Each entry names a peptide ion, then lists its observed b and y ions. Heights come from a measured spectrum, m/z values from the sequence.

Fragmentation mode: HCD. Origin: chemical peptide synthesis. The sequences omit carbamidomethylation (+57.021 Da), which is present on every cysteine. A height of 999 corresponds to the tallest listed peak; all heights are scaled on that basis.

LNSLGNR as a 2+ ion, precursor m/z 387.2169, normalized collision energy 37
546.30[999] (y5),
346.18[825] (y3),
175.12[777] (y1),
660.34[619] (y6),
459.27[283] (y4),
228.13[209] (b2),
315.17[75] (b3),
289.16[39] (y2)

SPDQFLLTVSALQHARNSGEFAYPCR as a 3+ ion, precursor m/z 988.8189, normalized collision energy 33
1082.52[999] (y19++),
1139.06[940] (y20++),
1195.61[756] (y21++),
982.46[552] (y17++),
1032.00[419] (y18++),
1269.14[397] (y22++),
428.18[310] (b4),
300.12[264] (b3),
575.25[227] (b5),
185.09[151] (b2),
175.12[146] (y1),
688.33[132] (b6),
938.95[125] (y16++),
432.20[118] (y3),
1333.17[114] (y23++),
1390.68[110] (y24++),
782.86[105] (y13++),
903.43[91] (y15++),
813.37[89] (y6),
714.33[51] (y12++),
846.89[46] (y14++),
595.27[43] (y4),
1086.47[36] (y9),
801.41[36] (b7),
1200.51[36] (y10),
999.44[29] (y8),
678.81[28] (y11++),
902.46[27] (b8),
666.30[24] (y5)

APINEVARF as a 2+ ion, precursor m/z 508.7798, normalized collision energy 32
735.38[999] (y6),
848.46[504] (y7),
473.26[461] (y8++),
169.10[306] (b2),
621.34[197] (y5),
492.29[182] (y4),
393.22[99] (y3),
945.52[64] (y8),
282.18[41] (b3),
322.19[30] (y2),
396.22[30] (b4),
426.24[28] (b8++),
525.27[23] (b5),
166.09[23] (y1),
624.34[10] (b6),
424.73[10] (y7++),
851.47[3] (b8),
368.19[2] (y6++)

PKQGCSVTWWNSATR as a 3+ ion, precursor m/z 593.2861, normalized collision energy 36
734.36[999] (y6),
548.28[869] (y5),
920.44[379] (y7),
175.12[350] (y1),
434.24[323] (y4),
1021.48[265] (y8),
858.41[160] (b8),
757.37[153] (b7),
226.15[149] (b2),
347.20[131] (y3),
1044.49[53] (b9),
571.27[52] (b5),
276.17[45] (y2),
354.21[42] (b3),
658.30[31] (b6)

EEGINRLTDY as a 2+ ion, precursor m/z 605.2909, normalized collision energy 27
781.38[999] (y6),
951.49[966] (y8),
297.11[665] (y2),
182.08[562] (y1),
913.47[252] (b8),
259.09[242] (b2),
1028.50[207] (b9),
667.34[175] (y5),
812.43[165] (b7),
398.16[138] (y3),
894.47[125] (y7),
316.11[111] (b3),
699.34[82] (b6),
514.75[39] (b9++),
1080.53[30] (y9),
511.24[30] (y4),
476.25[29] (y8++),
429.20[21] (b4)

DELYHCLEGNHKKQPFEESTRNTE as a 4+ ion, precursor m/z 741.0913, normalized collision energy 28
814.38[999] (y20+++),
245.08[766] (b2),
836.37[635] (y7),
868.73[577] (y21+++),
965.42[491] (y8),
709.33[487] (b17+++),
666.32[476] (b16+++),
707.33[421] (y6),
752.34[327] (b18+++),
906.43[305] (y22+++),
815.04[283] (b20+++),
797.40[265] (y13++),
358.16[263] (b3),
148.06[262] (y1),
634.64[239] (y16+++),
768.69[239] (y19+++),
733.35[226] (y12++),
620.30[222] (y5),
605.27[150] (y10++),
1209.54[146] (y10),
949.44[146] (y23+++),
1060.44[135] (b8),
617.29[120] (b15+++),
249.11[111] (y2)